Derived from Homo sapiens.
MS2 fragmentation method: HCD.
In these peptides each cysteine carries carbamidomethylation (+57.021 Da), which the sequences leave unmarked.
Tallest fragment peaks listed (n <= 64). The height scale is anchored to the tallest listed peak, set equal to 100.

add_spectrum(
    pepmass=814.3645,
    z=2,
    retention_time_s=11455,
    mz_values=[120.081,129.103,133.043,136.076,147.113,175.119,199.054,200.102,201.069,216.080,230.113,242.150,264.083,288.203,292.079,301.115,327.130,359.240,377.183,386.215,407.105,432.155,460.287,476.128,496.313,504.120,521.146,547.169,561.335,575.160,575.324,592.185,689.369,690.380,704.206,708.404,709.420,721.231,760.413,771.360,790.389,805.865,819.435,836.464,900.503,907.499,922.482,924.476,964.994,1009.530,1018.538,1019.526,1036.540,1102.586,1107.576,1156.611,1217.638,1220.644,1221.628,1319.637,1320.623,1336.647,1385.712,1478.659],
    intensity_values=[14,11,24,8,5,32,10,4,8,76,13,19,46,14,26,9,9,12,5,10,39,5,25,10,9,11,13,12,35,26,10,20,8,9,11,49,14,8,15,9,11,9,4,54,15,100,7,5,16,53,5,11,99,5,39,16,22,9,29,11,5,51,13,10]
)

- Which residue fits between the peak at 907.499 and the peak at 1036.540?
  For a gap of 129.041, the match is glutamate (E), with residue mass 129.043.

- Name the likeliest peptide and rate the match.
    CMDNAEAQFTTALR (near certain)

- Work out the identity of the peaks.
  120.081 Imm-F, 133.043 a1, 175.119 y1, 200.102 AQ internal, 264.083 a2, 288.203 y2, 292.079 b2, 301.115 DNA internal, 359.240 y3, 377.183 QFT internal, 407.105 b3, 432.155 MDNA internal, 460.287 y4, 504.120 b4-NH3, 521.146 b4, 561.335 y5, 575.160 b5-NH3, 592.185 b5, 704.206 b6-NH3, 708.404 y6, 721.231 b6, 819.435 y7-NH3, 836.464 y7, 907.499 y8, 1018.538 y9-H2O, 1019.526 y9-NH3, 1036.540 y9, 1107.576 y10, 1221.628 y11, 1336.647 y12

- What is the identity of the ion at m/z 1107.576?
  The m/z 1107.576 peak is y10, meaning the last 10 residues (AEAQFTTALR), charge 1+.

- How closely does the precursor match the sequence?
  Theoretical m/z = 814.3638, thus error = +0.9 ppm.